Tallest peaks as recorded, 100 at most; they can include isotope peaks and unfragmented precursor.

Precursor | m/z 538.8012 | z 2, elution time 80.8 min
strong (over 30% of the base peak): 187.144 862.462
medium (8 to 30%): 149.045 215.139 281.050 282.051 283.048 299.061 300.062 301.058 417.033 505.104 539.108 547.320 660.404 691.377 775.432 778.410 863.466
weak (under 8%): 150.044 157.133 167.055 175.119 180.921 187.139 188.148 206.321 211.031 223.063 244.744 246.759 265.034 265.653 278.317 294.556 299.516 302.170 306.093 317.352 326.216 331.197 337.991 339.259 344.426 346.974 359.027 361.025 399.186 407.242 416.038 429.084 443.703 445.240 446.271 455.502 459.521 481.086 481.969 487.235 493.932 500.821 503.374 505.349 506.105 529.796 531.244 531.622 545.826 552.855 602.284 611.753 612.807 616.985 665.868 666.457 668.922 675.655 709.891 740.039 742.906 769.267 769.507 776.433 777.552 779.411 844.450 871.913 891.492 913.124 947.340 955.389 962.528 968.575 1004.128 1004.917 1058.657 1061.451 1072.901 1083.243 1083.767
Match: TLSDLTSALR
Match confidence: 0.99
PTMs: none
Elemental formula: C45H81N13O17
Bonds covered: 6 of 9
Peak annotations: y1 = 175.119, y4 = 446.271, y5 = 547.320, y6 = 660.404, y7 = 775.432, y8 = 862.462, b2 = 215.139, b3 = 302.170, y5-17^2 = 265.653, y8-18 = 844.450, b4-18 = 399.186, a2 = 187.144, prec-18^2 = 529.796, a2 iso1 = 188.148, y7 iso1 = 776.433, y8 iso1 = 863.466

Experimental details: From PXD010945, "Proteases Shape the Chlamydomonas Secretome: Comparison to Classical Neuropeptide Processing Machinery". The sample analysed here came from Chlamydomonas reinhardtii. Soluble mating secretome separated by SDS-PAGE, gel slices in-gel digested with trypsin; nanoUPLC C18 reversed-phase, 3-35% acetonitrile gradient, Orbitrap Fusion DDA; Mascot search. The sample: material: soluble secretome of mating gametes; extract: SDS-PAGE gel slice, tryptic digest. Proteins were cut into peptides with trypsin. MS used: Orbitrap Fusion.